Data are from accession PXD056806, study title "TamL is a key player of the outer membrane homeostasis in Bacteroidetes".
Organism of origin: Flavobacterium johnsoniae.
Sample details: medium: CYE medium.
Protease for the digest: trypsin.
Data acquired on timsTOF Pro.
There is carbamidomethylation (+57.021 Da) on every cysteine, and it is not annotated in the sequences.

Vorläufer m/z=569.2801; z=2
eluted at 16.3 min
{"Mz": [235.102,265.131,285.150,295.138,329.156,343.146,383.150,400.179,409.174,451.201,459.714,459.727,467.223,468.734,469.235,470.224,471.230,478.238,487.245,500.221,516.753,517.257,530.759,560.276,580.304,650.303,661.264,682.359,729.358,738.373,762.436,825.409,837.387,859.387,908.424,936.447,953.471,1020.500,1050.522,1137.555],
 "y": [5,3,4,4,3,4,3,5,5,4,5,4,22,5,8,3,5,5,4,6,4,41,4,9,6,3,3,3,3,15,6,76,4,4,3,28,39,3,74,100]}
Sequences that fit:
1) SPQSGTLYER	very strong, 99%
Modifications: none
Chemical formula: C48H76N14O18
Theoretical neutral mass: 1136.5462 Da
Precursor error: -0.5 ppm
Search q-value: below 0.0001
Source protein: Transcriptional regulator, AraC family (Fjoh_3096, A5FFA5)
Order not fixed by the main ion series: G5-T6, Y8-R10
Assignments:
- 467.223: y3
- 580.304: y4
- 738.373: y6
- 825.409: y7
- 953.471: y8
- 1050.522: y9
- 400.179: b4
- 936.447: y8-NH3
- 516.753: y9-H2O 2+
- 517.257: y9-NH3 2+
- 295.138: b3-H2O
- 383.150: b4-NH3
- 285.150: a3
- 560.276: p-H2O 2+
- 1137.555: p